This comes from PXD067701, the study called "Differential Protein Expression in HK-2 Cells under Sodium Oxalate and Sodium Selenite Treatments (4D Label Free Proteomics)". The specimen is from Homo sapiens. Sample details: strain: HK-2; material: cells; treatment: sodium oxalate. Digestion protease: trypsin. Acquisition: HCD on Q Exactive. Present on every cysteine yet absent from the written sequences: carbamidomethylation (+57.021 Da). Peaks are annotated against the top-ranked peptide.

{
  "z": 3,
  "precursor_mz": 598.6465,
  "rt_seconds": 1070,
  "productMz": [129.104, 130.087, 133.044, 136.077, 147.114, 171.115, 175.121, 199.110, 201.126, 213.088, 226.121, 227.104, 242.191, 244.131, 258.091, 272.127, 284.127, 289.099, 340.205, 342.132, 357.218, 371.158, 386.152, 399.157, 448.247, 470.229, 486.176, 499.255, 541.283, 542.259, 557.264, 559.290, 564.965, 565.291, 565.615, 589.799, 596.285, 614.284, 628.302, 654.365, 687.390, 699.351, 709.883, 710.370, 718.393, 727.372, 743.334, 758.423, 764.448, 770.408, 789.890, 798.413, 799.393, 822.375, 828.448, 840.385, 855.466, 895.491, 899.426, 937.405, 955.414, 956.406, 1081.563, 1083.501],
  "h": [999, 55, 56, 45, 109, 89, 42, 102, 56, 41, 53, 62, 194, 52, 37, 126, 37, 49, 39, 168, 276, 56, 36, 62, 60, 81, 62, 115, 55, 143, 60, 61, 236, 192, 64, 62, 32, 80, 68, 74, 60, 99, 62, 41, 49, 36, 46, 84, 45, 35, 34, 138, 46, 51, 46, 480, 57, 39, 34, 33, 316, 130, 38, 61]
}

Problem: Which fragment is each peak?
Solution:
y1 +K 147.114
y6 687.390
y7 +A 758.423
y8 +H 895.491
y8++ 448.247
y10 +AD 1081.563
y10++ 541.283
y12++ +LL 654.365
y13++ +Q 718.393
y14++ +C 798.413
y15+++ +P 564.965
b2 +TP 199.110
b8 899.426
y1-H2O 129.104
y1-NH3 130.087
y13-NH3++ 709.883
y14-NH3++ 789.890
a2 171.115
C(cam) immonium 133.044

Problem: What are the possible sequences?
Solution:
1) TPCQLLADHANSPNKK | 0.99